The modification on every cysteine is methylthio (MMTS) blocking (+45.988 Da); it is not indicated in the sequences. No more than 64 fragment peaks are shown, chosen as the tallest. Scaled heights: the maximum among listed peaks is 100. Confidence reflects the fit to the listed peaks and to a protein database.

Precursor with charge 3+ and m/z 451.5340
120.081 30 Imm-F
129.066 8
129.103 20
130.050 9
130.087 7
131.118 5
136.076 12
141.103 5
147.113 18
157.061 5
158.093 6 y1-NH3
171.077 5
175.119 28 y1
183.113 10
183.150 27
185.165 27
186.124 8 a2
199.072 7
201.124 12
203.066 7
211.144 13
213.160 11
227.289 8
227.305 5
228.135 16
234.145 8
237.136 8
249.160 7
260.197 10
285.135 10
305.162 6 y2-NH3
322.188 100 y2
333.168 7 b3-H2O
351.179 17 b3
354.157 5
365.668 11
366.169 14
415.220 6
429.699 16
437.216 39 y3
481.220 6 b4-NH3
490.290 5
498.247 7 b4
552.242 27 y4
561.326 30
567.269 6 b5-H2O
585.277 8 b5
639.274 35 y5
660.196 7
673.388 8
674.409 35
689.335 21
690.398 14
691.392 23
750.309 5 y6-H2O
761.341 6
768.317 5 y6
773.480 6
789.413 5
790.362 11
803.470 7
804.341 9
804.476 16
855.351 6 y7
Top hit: NVHFSESDDFR [0.99]
Monoisotopic mass: 1351.5793 Da | Mass error: +0.6 ppm | Cleavages seen: 8 of 10 | Observed mass: 1351.580 Da

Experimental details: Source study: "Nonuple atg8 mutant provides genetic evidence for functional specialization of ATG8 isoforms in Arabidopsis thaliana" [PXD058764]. The sample analysed here came from Arabidopsis thaliana. Enzyme: trypsin. MS/MS on Orbitrap Exploris 480, fragmentation by HCD.